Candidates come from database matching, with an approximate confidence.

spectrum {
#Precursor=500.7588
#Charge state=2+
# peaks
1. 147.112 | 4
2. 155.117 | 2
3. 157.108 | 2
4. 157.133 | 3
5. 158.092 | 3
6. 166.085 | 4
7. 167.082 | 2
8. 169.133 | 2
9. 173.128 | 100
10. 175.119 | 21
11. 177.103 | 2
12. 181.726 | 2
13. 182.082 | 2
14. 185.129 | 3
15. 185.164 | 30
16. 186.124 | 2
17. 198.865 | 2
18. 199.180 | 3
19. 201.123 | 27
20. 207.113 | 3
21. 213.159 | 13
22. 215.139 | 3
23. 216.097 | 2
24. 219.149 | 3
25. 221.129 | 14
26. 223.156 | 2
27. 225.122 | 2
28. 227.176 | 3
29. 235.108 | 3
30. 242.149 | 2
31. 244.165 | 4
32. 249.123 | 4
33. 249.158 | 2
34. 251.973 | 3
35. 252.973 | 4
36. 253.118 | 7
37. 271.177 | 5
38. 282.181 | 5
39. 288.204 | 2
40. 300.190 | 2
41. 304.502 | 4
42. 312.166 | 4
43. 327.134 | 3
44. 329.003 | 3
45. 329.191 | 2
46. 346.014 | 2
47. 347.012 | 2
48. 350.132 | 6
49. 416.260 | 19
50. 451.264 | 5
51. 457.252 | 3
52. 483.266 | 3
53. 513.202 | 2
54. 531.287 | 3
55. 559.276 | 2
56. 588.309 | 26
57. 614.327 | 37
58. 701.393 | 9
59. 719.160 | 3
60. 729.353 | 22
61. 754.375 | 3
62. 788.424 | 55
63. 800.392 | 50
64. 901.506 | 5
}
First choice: SLADYYIR
How sure: 0.99
Modifications: none | Error: +0.5 ppm | Explained intensity: 51% | Backbone bonds with an ion: 6 of 7 | Species: Homo sapiens | Precursor neutral mass: 999.503 Da | Cleavage: one end was not made by the enzyme | Order not shown by the fragments: S1-L2
Fragment matches: 157.108 -> y1-H2O+, 157.133 -> LA-CO internal, 158.092 -> y1-NH3+, 173.128 -> a2+, 175.119 -> y1+, 185.129 -> LA internal, 201.123 -> b2+, 244.165 -> a3+, 271.177 -> y2-NH3+, 288.204 -> y2+, 327.134 -> YY internal, 350.132 -> ADY internal, 451.264 -> y3+, 614.327 -> y4+, 729.353 -> y5+, 800.392 -> y6+

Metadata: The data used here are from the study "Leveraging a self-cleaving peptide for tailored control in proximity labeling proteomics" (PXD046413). The sample analysed here came from Homo sapiens. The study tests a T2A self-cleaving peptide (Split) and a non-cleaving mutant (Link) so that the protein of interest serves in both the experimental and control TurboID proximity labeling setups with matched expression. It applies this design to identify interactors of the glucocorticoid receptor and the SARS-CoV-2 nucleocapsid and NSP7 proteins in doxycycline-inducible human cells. Experimental condition: material: cells; extract: streptavidin pull-down of biotinylated proteins. Proteins were proteolysed with trypsin. Analysis was carried out on Q Exactive HF. These are deconvoluted peaks, so an ion of higher charge, the precursor included, can appear at its 1+ m/z.